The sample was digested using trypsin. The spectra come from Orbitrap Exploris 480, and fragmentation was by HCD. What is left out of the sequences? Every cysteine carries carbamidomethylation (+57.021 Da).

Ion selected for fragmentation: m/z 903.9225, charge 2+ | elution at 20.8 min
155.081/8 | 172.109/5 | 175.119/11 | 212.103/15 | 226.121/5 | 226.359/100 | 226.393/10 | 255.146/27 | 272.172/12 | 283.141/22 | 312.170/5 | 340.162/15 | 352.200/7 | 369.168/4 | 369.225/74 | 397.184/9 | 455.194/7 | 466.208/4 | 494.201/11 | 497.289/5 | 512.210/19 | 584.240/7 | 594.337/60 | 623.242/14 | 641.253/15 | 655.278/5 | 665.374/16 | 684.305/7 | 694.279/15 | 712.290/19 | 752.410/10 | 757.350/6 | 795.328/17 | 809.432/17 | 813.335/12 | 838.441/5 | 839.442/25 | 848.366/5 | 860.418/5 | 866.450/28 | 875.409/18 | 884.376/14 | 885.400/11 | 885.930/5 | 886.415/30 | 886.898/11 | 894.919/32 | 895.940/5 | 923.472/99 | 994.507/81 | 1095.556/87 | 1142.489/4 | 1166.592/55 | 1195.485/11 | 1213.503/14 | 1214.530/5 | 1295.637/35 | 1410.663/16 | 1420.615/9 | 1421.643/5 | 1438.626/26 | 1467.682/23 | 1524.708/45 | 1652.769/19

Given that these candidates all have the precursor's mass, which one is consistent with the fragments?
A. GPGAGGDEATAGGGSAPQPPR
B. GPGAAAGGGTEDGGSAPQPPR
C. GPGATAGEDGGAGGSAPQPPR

A, sequence GPGAGGDEATAGGGSAPQPPR.

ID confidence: very strong, 99%
What each peak is: y1 +R = 175.119, y2 +P = 272.172, y3 +P = 369.225, y4 +Q = 497.289, y5 +P = 594.337, y6 +A = 665.374, y7 +S = 752.410, y8 +G = 809.432, y9 +G = 866.450, y10 +G = 923.472, y11 +A = 994.507, y12 +T = 1095.556, y13 +A = 1166.592, y14 +E = 1295.637, y15 +D = 1410.663, y16 +G = 1467.682, y17 +G = 1524.708, y19 +GA = 1652.769, y20(2+) +P = 875.409, b2 +GP = 155.081, b3 +G = 212.103, b4 +A = 283.141, b5 +G = 340.162, b6 +G = 397.184, b7 +D = 512.210, b8 +E = 641.253, b9 +A = 712.290, b10 +T = 813.335, b11 +A = 884.376, b16 = 1213.503, b18 +PQ = 1438.626, y2-NH3 = 255.146, y3-NH3 = 352.200, b7-H2O = 494.201, b8-H2O = 623.242, b9-H2O = 694.279, b10-H2O = 795.328, b18-H2O = 1420.615, a5 = 312.170, precursor-H2O(2+) = 894.919, internal PQ = 226.121